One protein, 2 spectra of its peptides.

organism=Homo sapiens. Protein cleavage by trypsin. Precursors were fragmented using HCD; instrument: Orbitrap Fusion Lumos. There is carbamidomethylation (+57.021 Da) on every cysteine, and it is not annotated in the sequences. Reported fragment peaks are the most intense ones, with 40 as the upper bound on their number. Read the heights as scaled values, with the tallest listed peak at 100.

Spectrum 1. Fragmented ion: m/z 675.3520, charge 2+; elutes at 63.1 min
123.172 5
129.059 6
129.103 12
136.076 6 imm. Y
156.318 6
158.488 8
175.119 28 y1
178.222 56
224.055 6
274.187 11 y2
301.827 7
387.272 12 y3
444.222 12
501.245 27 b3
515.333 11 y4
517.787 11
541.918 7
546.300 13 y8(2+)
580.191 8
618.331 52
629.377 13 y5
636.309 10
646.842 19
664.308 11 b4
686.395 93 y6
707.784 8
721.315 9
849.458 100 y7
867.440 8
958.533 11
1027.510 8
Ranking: {"(-17.03)-QFK(+114.04)YGNQLVR": "high"}

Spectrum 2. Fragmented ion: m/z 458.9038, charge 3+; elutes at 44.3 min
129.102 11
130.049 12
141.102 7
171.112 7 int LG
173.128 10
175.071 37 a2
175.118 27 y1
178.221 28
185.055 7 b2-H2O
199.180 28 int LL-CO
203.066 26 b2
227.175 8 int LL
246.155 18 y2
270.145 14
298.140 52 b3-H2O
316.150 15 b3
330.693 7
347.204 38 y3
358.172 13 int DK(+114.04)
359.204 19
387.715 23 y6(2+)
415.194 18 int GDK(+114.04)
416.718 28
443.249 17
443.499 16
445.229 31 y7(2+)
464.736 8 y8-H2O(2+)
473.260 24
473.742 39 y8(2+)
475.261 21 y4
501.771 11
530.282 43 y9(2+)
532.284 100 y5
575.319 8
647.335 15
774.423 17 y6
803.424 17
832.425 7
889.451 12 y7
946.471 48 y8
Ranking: {"DSLLGDK(+114.04)GQTAR": "high"}

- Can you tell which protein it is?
  DNA replication licensing factor MCM7 (MCM7, P33993).

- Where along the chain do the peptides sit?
  QFKYGNQLVR (30-39), DSLLGDKGQTAR (642-653).

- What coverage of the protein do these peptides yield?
  The protein has 719 residues and they cover 22 of them (3%).